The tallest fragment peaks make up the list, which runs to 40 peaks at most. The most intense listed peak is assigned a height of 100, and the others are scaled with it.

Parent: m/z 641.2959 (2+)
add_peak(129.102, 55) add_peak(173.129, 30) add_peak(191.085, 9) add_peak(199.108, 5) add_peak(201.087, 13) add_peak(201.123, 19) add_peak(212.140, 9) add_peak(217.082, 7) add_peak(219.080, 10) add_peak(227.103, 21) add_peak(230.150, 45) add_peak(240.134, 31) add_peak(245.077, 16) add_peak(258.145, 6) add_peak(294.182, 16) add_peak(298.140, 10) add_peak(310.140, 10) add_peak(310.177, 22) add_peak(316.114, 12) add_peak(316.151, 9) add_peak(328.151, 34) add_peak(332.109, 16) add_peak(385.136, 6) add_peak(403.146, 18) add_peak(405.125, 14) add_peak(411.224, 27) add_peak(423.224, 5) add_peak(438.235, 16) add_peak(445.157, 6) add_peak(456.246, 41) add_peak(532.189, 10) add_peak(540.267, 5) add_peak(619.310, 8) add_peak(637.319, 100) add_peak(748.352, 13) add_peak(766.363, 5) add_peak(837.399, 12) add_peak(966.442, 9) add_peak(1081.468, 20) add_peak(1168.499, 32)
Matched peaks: 637.319 is y(5); 230.150 is internal TK; 456.246 is internal PETK; 328.151 is internal PET; 1168.499 is y(10); 173.129 is a(2); 411.224 is y(3); 310.177 is y(2); 227.103 is internal EP; 1081.468 is y(9); 201.123 is b(2); 403.146 is internal SDEA; 332.109 is internal SDE; 245.077 is internal DE; 748.352 is y(6)-H2O; 201.087 is internal EA; 837.399 is y(7); 316.114 is internal DEA; 298.140 is b(3)-H2O; 310.140 is internal PET-H2O; 316.151 is b(3); 966.442 is y(8); 212.140 is internal TK-H2O; 619.310 is y(5)-H2O; 217.082 is internal DE-CO; 445.157 is internal DEAE; 199.108 is internal EP-CO; 766.363 is y(6); 540.267 is y(4)
Rank 1: ISDEAEPETKY 99%
Mods: none
Theoretical neutral mass: 1280.5772 Da
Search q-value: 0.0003
Species: Caenorhabditis elegans
Residues whose order the peaks leave open: K10-Y11

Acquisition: The sample material stems from Caenorhabditis elegans. Sample details: strain: syp-4::ha(ie29); gfp::cosa-1(meIs8); genotype: HA-tagged SYP-4, GFP-tagged COSA-1; material: meiotic nuclei from germline; time: young adult (48 hours after L1); medium: peptone-enriched nematode growth medium with E. coli OP50; treatment: bait: anti-HA antibody (SYP-4::HA); extract: anti-HA immunoprecipitation, in-gel digestion. The protease used was chymotrypsin.